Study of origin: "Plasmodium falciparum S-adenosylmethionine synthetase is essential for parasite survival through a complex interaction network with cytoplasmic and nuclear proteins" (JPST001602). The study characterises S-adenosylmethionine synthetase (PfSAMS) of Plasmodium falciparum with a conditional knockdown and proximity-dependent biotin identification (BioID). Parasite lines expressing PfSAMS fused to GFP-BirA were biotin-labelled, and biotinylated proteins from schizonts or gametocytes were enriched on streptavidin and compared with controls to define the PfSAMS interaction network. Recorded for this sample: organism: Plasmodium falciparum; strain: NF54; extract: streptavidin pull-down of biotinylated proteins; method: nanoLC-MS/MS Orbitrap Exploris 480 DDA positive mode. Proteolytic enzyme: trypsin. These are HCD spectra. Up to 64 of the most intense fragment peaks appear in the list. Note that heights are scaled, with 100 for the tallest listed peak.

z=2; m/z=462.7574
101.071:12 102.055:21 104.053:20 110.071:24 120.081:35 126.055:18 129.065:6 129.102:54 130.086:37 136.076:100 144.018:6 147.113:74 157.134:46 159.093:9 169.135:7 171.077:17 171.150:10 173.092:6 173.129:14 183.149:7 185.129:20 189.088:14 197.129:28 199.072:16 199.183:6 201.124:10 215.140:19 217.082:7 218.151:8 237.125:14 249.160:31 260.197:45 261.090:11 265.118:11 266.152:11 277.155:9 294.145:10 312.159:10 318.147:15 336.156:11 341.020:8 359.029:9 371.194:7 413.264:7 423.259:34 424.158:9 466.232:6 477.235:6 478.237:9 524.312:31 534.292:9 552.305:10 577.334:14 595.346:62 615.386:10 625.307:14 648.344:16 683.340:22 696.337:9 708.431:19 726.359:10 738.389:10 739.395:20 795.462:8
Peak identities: a1 (102.06) | y1-H2O (129.10) | y1-NH3 (130.09) | Imm-Y (136.08) | y1 (147.11) | int LA-CO (157.13) | int AT (173.09) | int SL-CO (173.13) | int LA (185.13) | a2 (189.09) | b2-H2O (199.07) | int SL (201.12) | b2 (217.08) | int TY-CO (237.13) | int YL-CO (249.16) | y2 (260.20) | int TY (265.12) | int YL (277.16) | b3-H2O (312.16) | int ATY-H2O (318.15) | int ATY (336.16) | y3 (423.26) | y4 (524.31) | y5-H2O (577.33) | y5 (595.35) | y6 (708.43) | y7 (795.46)
Leading candidate: ESLATYLK, 0.99
Formula: C42H69N9O14
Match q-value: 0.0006
Precursor neutral mass: 923.500 Da
Residues whose order the peaks leave open: none